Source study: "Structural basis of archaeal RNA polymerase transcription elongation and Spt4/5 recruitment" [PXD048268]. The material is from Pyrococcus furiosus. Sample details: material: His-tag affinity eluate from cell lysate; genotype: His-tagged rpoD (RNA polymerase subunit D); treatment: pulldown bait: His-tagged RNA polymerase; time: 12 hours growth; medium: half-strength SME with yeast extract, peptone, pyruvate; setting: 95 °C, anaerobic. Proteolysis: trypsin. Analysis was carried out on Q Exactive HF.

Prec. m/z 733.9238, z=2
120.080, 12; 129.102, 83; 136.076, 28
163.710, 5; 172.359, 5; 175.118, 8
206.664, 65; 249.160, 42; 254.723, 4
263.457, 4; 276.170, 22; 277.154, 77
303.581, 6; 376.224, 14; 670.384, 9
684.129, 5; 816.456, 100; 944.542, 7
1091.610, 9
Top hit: LYVFKPSSVTIGR (highly likely, 90%)
Theoretical neutral mass: 1465.8293 Da
Precursor error: +2.6 ppm
Matched intensity: 63%
Measured neutral mass: 1465.833 Da
Residues whose order the peaks leave open: L1-Y2, P6-G12
Peak annotations:
120.080,immonium F
136.076,immonium Y
175.118,y1
249.160,a2
276.170,internal FK
277.154,b2
376.224,b3
816.456,y8
944.542,y9
1091.610,y10